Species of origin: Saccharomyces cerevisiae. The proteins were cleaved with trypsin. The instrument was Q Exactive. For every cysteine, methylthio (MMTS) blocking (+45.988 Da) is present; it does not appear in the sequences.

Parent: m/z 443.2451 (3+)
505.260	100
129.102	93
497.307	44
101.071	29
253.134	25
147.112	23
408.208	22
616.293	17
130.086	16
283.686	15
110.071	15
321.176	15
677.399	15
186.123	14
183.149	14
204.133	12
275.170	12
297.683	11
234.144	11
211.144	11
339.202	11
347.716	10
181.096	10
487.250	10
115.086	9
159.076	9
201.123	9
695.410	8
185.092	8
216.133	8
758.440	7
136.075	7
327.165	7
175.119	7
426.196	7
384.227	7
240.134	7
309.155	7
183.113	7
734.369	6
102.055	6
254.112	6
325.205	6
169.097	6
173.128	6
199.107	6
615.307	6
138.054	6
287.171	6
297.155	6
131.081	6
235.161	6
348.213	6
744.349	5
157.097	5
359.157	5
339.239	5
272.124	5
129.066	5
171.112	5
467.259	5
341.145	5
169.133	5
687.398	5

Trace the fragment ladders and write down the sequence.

A neutral mass of 1326.713 Da follows from the precursor at m/z 443.2451 with charge 3+.

Starting from water plus a proton (19.018), the y series reads from the C-terminus:
y1 147.112: +128.094 = K
y2 234.144: +87.032 = S
y3 321.176: +87.032 = S
y4 408.208: +87.032 = S
y5 505.260: +97.052 = P
y7 734.369: +229.109 = perhaps Q + T (order unknown)
Whole peptide (MH+) minus the last y ion: 593.35 = a gap, not read here

In the b series, reading runs from the N-terminus and begins at a proton (1.007):
b2 159.076: +158.069 = perhaps A + S, or G + T (order unknown)
b3 287.171: +128.095 = K
b4 384.227: +97.056 = P
b5 497.307: +113.080 = L/I
b7 695.410: +198.103 = perhaps P + T (order unknown)

Across the two ladders, b 497.307 to the complement of y 734.369: 97.05 = P
Across the two ladders, b 695.410 to the complement of y 734.369: 101.05 = T
Across the two ladders, b 695.410 to the complement of y 505.260: 128.06 = Q

From these steps alone: <gap 158.069>KPLPTQPSSSK. L = Leu or Ile.

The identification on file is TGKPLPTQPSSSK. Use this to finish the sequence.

158.069 Da is TG, whose residues add up to 158.069.
Total: 1326.714 Da calculated, 1326.713 Da from the precursor.

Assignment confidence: 0.99
Peaks accounted for:
| m/z | ion |
|---|---|
| 505.260 | y5 |
| 129.102 | y1-H2O |
| 497.307 | b5 |
| 101.071 | imm(Q) |
| 253.134 | y5 2+ |
| 147.112 | y1 |
| 408.208 | y4 |
| 616.293 | y6-NH3 |
| 130.086 | y1-NH3 |
| 321.176 | y3 |
| 677.399 | b7-H2O |
| 186.123 | internal GK |
| 183.149 | internal PL-CO |
| 297.683 | b6 2+ |
| 234.144 | y2 |
| 211.144 | internal PL |
| 339.202 | b7-H2O 2+ |
| 181.096 | internal PT-H2O |
| 487.250 | y5-H2O |
| 159.076 | b2 |
| 695.410 | b7 |
| 185.092 | internal PS |
| 216.133 | y2-H2O |
| 327.165 | internal PTQ |
| 384.227 | b4 |
| 309.155 | internal PTQ-H2O |
| 734.369 | y7 |
| 254.112 | internal PSS-H2O |
| 199.107 | internal PT |
| 615.307 | y6-H2O |
| 287.171 | b3 |
| 131.081 | a2 |
| 157.097 | internal PS-CO |
| 359.157 | internal PSSS |
| 339.239 | internal KPL |
| 272.124 | internal PSS |
| 171.112 | internal PT-CO |